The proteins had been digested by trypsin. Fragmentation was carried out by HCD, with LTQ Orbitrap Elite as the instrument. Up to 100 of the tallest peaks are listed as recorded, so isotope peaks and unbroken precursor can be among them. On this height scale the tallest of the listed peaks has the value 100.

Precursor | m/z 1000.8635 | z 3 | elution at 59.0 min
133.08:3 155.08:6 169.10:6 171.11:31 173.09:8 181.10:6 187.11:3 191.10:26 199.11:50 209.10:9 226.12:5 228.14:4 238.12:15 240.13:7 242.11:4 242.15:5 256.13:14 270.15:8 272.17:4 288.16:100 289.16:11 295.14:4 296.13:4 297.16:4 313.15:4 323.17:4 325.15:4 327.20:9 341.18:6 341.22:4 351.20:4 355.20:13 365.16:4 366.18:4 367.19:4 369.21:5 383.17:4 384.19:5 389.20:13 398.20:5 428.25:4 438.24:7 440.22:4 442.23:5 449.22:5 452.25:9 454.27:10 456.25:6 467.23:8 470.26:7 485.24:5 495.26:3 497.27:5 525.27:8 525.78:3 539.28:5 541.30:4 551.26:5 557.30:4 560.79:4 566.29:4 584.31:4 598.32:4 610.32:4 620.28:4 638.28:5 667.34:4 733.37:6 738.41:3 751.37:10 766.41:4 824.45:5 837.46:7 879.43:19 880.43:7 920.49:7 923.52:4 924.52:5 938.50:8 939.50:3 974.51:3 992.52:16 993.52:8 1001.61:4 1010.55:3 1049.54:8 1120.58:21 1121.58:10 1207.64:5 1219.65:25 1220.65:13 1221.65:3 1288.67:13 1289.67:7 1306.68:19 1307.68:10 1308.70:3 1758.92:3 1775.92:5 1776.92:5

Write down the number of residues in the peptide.
33 residues long.

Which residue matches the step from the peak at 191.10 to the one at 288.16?
With a residue mass of 97.05, proline (P) matches the gap of 97.06.

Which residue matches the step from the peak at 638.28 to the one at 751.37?
Measured gap 113.09 versus residue mass 113.08: a match to leucine or isoleucine (L/I).

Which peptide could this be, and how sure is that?
AHSSPASLQLGAVSPGTLTPTGVVSGPAATPTA
Match probability: 99%
Other contenders: none found

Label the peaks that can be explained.
288.16 = y3, 199.11 = TP internal, 171.11 = LG internal, 191.10 = y2, 1219.65 = b13, 1120.58 = b12, 1306.68 = b14, 879.43 = b9, 992.52 = b10, 238.12 = SPA-18 internal, 256.13 = SPA internal, 389.20 = y4, 355.20 = AVSP internal, 1288.67 = b14-18, 1220.65 = b13 13C, 289.16 = y3 13C, 1307.68 = b14 13C, 454.27 = PTGVV internal, 1121.58 = b12 13C, 751.37 = b8, 209.10 = b2, 270.15 = y3-18, 993.52 = b10 13C, 1049.54 = b11, 173.09 = y2-18, 525.27 = b11^2, 438.24 = PAATP internal, 470.26 = PGTLT internal, 880.43 = b9 13C, 1289.67 = b14-18 13C, 240.13 = PAA internal, 733.37 = b8-18, 169.10 = PA internal, 155.08 = PG internal, 341.18 = VSPG internal, 181.10 = TP-18 internal, 369.21 = PASL internal, 551.26 = b6, 539.28 = PAATPT internal, 497.27 = PASLQ internal, 638.28 = b7, 1775.92 = b19, 1207.64 = y14-18, 242.15 = LQ internal, 442.23 = y5-18, 1776.92 = b19 13C, 226.12 = GPA internal, 610.32 = b13^2, 560.79 = b12^2, 313.15 = SGPA internal, 667.34 = y8-18, 242.11 = SPG internal, 365.16 = b4-18, 367.19 = b8-18^2, 620.28 = b7-18, 383.17 = b4, 296.13 = b3, 541.30 = PTGVVS internal, 297.16 = GPAA internal, 440.22 = b9^2, 341.22 = LGAV internal, 228.14 = GAV internal, 974.51 = b10-18, 187.11 = VS internal, 1308.70 = b14 13C2, 525.78 = b11^2 13C, 1221.65 = b13 13C2

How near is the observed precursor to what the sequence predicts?
Calculated m/z: 1000.8594; error: +4.1 ppm.

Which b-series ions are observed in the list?
b2, b3, b4, b6, b7, b8, b9, b10, b11, b12, b13, b14 and b19.